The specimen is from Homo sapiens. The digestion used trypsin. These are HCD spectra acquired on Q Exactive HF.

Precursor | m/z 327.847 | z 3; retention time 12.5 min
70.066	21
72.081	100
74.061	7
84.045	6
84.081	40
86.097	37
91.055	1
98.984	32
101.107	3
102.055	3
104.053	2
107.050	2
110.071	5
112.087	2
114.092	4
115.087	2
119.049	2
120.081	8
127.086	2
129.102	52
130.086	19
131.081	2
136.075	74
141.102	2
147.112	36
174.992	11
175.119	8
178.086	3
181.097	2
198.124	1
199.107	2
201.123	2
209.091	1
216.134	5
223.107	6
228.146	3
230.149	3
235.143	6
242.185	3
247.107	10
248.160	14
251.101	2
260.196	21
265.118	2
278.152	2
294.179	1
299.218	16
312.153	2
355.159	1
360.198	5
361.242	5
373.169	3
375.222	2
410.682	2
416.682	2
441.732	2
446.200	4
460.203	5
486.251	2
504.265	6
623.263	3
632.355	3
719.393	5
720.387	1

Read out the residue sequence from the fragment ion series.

The precursor's neutral mass is 980.519 Da, given m/z 327.847 and charge 3+.

y fragments, read from the C-terminus, starting with one water and one proton (19.018):
y1 147.112: +128.094 = K
y2 260.196: +113.084 = L/I
y3 375.222: +115.026 = D
y4 504.265: +129.043 = E
y5 632.355: +128.090 = K
y6 719.393: +87.038 = S
MH+ - last y ion: 262.13 = perhaps V + Y (order unknown)

The steps fix (262.13 Da)SKEDLK, where a mass stands for residues that they leave open. L stands for leucine or isoleucine, which have the same mass.

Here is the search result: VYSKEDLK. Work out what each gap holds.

Gap 262.13 -> VY (262.132)
The whole peptide comes to 980.518 Da, against 980.519 measured.

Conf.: firm, 99%
Ions assigned: 72.081 (immonium V), 74.061 (y(1)++), 84.045 (immonium E-H2O), 84.081 (immonium K-NH3), 86.097 (immonium L/I), 101.107 (immonium K), 102.055 (immonium E), 129.102 (y(1)-H2O), 130.086 (y(1)-NH3), 136.075 (immonium Y), 147.112 (y(1)), 198.124 (SK-H2O internal), 216.134 (SK internal), 223.107 (YS-CO internal), 235.143 (a(2)), 242.185 (y(2)-H2O), 251.101 (YS internal), 260.196 (y(2)), 355.159 (KED-H2O internal), 360.198 (y(6)++), 373.169 (KED internal), 375.222 (y(3)), 441.732 (y(7)++), 460.203 (SKED internal), 486.251 (y(4)-H2O), 504.265 (y(4)), 632.355 (y(5)), 719.393 (y(6))